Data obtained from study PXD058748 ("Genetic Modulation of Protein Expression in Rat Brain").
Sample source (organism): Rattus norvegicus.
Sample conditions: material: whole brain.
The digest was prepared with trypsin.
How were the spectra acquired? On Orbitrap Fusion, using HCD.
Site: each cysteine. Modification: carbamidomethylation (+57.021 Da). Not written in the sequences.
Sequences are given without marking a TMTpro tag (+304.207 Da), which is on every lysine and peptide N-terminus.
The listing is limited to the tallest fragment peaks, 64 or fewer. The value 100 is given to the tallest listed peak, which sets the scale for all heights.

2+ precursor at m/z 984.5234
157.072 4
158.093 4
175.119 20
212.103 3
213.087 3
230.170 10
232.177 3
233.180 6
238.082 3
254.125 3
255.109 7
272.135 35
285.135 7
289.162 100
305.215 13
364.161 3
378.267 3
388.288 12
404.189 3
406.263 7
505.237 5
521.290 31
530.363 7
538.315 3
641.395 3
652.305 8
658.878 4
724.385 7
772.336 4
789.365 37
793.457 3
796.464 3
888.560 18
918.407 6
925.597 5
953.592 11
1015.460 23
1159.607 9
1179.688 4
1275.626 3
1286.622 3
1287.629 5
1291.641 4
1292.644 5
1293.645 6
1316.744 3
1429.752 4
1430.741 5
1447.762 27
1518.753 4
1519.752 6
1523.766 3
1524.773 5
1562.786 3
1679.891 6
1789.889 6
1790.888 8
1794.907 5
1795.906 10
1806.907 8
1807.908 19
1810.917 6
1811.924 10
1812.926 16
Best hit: TDKPEHFTDNR
Probability correct: 0.99
Chemical formula: C73[13C]14H136N20[15N]4O27 | Precursor error: -1.8 ppm | Bond coverage: 10 of 10 | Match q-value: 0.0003
Explained peaks:
175.119 → y1
289.162 → y2
404.189 → y3
505.237 → y4
652.305 → y5
789.365 → y6
918.407 → y7
1015.460 → y8
1447.762 → y9
724.385 → y9(2+)
1562.786 → y10
406.263 → b1
521.290 → b2
953.592 → b3
1179.688 → b5
1316.744 → b6
658.878 → b6(2+)
1679.891 → b9
158.093 → y1-17
272.135 → y2-17
772.336 → y6-17
1429.752 → y9-18
1430.741 → y9-17
378.267 → a1
925.597 → a3
285.135 → HF internal
364.161 → PEH internal
530.363 → KP internal
796.464 → KPEH internal
305.215 → whole tag